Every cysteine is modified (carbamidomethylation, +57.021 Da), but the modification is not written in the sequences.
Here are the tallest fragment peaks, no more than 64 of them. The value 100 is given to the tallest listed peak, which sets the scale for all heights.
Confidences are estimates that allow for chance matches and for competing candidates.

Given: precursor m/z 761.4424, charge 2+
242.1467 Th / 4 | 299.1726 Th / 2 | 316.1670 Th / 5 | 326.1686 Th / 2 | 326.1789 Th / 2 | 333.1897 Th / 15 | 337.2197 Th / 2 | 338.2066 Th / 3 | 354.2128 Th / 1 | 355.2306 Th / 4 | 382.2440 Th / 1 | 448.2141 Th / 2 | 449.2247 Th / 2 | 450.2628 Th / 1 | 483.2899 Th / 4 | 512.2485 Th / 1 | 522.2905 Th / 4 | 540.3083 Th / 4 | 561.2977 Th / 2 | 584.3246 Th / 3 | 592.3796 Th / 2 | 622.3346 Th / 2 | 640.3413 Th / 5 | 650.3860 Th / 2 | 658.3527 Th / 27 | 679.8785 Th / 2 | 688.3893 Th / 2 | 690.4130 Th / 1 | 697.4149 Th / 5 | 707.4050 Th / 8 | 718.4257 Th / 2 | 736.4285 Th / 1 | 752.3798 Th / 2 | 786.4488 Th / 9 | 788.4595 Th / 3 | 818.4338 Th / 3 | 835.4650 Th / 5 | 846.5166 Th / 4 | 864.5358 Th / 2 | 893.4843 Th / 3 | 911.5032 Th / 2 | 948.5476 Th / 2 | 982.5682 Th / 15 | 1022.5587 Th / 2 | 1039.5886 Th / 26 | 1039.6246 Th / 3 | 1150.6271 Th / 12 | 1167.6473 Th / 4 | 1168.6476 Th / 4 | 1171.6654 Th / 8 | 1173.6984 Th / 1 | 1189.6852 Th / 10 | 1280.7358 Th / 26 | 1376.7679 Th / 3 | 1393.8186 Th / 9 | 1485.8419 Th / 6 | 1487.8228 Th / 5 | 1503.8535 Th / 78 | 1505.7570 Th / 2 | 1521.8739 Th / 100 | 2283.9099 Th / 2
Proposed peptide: QLLQGPVKPLDWK
How sure: almost certain, 99%
Mods: none | Monoisotopic mass: 1520.8715 Da | Error: -0.8 ppm | Neutral mass: 1520.870 Da
Interpreted peaks: y2 (333.1897); y3 (448.2141); y4 (561.2977); y5 (658.3527); y6 (786.4488); y8 (982.5682); y9 (1039.5886); y10 (1167.6473); y10^2 (584.3246); y11 (1280.7358); y12 (1393.8186); y12^2 (697.4149); b2 (242.1467); b3 (355.2306); b4 (483.2899); b5 (540.3083); b7 (736.4285); b8 (864.5358); b11 (1189.6852); b12^2 (688.3893); y2-NH3 (316.1670); y5-H2O (640.3413); y9-NH3 (1022.5587); y10-NH3 (1150.6271); y12-NH3 (1376.7679); b3-H2O (337.2197); b3-NH3 (338.2066); b5-H2O (522.2905); b7-H2O (718.4257); b8-H2O (846.5166); b11-H2O (1171.6654); b12-NH3^2 (679.8785); parent (1521.8739); int(LQG) (299.1726); int(PLD) (326.1686); int(GPVK) (382.2440); int(PLDW) (512.2485); int(PVKPLD) (650.3860); y10 13C (1168.6476)

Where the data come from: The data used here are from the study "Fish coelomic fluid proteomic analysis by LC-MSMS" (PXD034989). Proteolytic enzyme: trypsin. Acquisition instrument: timsTOF Pro.